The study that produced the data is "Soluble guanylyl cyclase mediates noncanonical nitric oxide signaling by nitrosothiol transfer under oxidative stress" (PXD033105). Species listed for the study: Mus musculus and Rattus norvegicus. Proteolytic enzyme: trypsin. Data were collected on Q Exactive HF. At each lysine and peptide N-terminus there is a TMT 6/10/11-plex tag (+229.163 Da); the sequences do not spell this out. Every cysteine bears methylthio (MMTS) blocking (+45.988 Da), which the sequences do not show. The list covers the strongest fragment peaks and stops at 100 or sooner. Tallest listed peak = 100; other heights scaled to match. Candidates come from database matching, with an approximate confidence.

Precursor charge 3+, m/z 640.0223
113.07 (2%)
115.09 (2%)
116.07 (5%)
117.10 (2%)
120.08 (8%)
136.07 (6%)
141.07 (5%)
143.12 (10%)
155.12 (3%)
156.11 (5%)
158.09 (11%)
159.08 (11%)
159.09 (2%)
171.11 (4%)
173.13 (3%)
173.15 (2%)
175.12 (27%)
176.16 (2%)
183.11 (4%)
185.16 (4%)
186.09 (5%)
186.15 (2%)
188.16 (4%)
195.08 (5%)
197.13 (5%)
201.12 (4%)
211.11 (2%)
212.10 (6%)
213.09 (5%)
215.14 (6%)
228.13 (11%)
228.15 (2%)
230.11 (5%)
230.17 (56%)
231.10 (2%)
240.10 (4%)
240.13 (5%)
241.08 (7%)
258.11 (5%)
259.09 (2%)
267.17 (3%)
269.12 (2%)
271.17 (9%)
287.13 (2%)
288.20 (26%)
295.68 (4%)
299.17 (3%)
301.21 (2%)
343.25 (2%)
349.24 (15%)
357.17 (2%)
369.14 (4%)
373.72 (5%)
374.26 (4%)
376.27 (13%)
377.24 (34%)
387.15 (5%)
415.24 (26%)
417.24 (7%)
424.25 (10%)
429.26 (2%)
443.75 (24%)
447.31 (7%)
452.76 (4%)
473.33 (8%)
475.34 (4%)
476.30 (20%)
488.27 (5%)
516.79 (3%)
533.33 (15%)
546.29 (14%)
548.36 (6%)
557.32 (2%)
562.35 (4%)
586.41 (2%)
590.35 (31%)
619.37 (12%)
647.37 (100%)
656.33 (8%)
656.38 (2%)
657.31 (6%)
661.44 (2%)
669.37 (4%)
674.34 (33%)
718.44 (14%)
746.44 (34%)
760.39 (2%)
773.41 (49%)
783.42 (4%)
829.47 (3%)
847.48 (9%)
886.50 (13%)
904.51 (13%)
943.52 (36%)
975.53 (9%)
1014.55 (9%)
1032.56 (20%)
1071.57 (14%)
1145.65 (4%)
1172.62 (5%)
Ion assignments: 175.12 y1 +R | 288.20 y2 +I | 417.24 y3 +E | 546.29 y4 +E | 674.34 y5 +Q | 773.41 y6 +V | 886.50 y7 +L | 443.75 y7 2+ | 943.52 y8 +G | 1014.55 y9 +A | 1071.57 y10 +G | 1172.62 y11 +T | 377.24 b1 +F | 476.30 b2 +V | 533.33 b3 +G | 590.35 b4 +G | 647.37 b5 +G | 746.44 b6 +V | 847.48 b7 +T | 904.51 b8 +G | 975.53 b9 +A | 1032.56 b10 +G | 1145.65 b11 +L | 158.09 y1-NH3 | 271.17 y2-NH3 | 656.33 y5-H2O | 657.31 y5-NH3 | 829.47 b7-H2O | 349.24 a1 | 562.35 a4 | 619.37 a5 | 718.44 a6 | 141.07 internal TG-H2O | 143.12 internal GL-CO | 159.08 internal TG | 171.11 internal GL | 173.13 internal VT-CO | 183.11 internal VT-H2O | 186.09 internal GAG | 201.12 internal VT | 212.10 internal TGA-H2O | 228.13 internal VQ | 230.11 internal TGA | 231.10 internal EE-CO | 240.10 internal QE-H2O | 241.08 internal EE-H2O | 258.11 internal QE | 259.09 internal EE | 287.13 internal TGAG | 299.17 internal GAGL | 357.17 internal VQE | 369.14 internal QEE-H2O | 387.15 internal QEE | 120.08 F immonium | 230.17 tag ion
Best match: FVGGGVTGAGLVQEEIR [confident, 99%]
PTMs: only the fixed ones | Elemental formula: C82[13C]4H141N22[15N]O26 | Theoretical neutral mass: 1917.0523 Da | Precursor error: -3.7 ppm | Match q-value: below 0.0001 | Measured neutral mass: 1917.045 Da | Order not shown by the fragments: none